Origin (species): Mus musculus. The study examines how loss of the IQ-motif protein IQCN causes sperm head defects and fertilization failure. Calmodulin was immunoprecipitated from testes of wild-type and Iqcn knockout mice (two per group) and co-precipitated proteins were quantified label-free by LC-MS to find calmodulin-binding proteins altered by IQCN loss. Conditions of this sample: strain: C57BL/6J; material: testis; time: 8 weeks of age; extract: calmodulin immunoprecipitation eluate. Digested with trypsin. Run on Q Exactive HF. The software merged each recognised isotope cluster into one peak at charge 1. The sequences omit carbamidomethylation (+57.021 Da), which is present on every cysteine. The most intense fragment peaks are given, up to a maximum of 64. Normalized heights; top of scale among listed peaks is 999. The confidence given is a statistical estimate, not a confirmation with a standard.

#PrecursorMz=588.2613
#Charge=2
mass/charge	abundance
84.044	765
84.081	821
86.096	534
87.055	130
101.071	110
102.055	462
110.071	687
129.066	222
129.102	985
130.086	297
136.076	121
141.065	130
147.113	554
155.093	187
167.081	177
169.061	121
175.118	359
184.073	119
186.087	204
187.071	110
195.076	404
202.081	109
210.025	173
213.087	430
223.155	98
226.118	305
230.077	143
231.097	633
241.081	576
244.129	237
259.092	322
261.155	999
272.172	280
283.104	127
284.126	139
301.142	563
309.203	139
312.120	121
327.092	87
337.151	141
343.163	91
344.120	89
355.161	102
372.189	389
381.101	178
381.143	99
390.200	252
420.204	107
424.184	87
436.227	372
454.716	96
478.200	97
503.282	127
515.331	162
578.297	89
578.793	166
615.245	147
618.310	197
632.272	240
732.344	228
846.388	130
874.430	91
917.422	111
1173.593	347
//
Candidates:
1. EEANNDLENK, probability 0.99
Theoretical neutral mass: 1174.5102 Da
Precursor mass error: -1.8 ppm
Backbone bonds with an ion: 8 of 9
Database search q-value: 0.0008
Protein's organism: Homo sapiens
Measured neutral mass: 1174.508 Da
Peaks accounted for: 261.16 = y2 | 129.10 = y1-H2O | 84.08 = imm. K-NH3 | 84.04 = imm. E-H2O | 231.10 = a2 | 241.08 = b2-H2O | 301.14 = y5-NH3²⁺ | 147.11 = y1 | 86.10 = imm. L/I | 102.06 = a1 | 372.19 = y3-H2O | 259.09 = b2 | 130.09 = y1-NH3 | 390.20 = y3 | 244.13 = y2-NH3 | 732.34 = y6 | 618.31 = y5 | 846.39 = y7 | 87.06 = imm. N | 503.28 = y4 | 312.12 = b3-H2O | 917.42 = y8 | 343.16 = int(NDL) | 344.12 = int(NND)